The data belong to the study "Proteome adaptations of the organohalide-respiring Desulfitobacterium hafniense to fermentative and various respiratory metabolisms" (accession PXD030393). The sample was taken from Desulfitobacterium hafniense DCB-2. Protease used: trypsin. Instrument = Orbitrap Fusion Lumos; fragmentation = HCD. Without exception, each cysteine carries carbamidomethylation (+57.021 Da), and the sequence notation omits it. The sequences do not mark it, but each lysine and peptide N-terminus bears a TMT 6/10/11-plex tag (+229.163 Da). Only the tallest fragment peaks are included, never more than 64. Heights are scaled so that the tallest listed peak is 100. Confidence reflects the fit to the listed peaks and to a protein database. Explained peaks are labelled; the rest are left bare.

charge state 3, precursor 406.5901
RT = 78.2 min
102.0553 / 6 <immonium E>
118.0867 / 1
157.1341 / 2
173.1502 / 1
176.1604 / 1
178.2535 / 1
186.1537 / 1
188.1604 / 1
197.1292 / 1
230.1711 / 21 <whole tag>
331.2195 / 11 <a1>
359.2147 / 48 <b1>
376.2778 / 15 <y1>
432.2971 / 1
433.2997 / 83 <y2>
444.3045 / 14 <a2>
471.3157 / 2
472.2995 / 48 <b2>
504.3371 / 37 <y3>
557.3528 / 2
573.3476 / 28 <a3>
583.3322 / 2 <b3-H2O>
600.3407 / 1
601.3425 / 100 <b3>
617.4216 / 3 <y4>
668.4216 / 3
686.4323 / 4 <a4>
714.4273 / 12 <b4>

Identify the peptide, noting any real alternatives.
ELELAGK (0.99)

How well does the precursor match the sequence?
We calculate m/z 406.5884, so the error is +4.3 ppm.

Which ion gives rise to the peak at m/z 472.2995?
The signal at m/z 472.2995 corresponds to b2, namely the first 2 residues (EL), charge 1+.

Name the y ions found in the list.
y1, y2, y3 and y4.